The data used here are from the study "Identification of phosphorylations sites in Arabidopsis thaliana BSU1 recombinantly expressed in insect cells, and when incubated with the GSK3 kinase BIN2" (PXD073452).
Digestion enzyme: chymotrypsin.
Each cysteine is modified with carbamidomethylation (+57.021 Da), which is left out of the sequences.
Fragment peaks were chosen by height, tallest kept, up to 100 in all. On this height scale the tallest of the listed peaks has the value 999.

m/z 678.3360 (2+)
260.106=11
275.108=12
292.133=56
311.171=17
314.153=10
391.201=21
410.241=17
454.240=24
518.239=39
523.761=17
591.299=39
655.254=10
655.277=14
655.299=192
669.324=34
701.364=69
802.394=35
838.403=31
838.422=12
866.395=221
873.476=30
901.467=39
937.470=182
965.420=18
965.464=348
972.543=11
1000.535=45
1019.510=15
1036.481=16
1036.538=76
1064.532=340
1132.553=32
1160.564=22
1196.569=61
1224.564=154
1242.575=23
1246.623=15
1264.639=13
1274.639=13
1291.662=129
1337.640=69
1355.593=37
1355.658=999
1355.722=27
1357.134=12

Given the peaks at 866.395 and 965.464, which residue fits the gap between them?
Delta = 99.069; match: valine (V) (residue mass 99.068).

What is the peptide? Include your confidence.
* RVM(ox)DHPNVVCL - confident, 99%

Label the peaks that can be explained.
260.106 → internal VC
292.133 → y2
311.171 → internal PNV
391.201 → y3
410.241 → internal PNVV
454.240 → b4-64
518.239 → b4
523.761 → b9-18^2
591.299 → b5-64
655.299 → b5
669.324 → precursor-18^2
701.364 → y6
802.394 → b7-64
838.403 → a7
838.422 → y7
866.395 → b7
901.467 → b8-64
937.470 → a8
965.464 → b8
1000.535 → b9-64
1036.538 → a9
1064.532 → b9
1160.564 → b10-64
1196.569 → a10
1224.564 → b10
1355.658 → precursor

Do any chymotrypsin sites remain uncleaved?
The peptide contains none.

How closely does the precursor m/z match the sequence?
The calculated m/z comes out at 678.3316, for an error of +6.5 ppm.

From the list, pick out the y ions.
y2, y3, y6 and y7.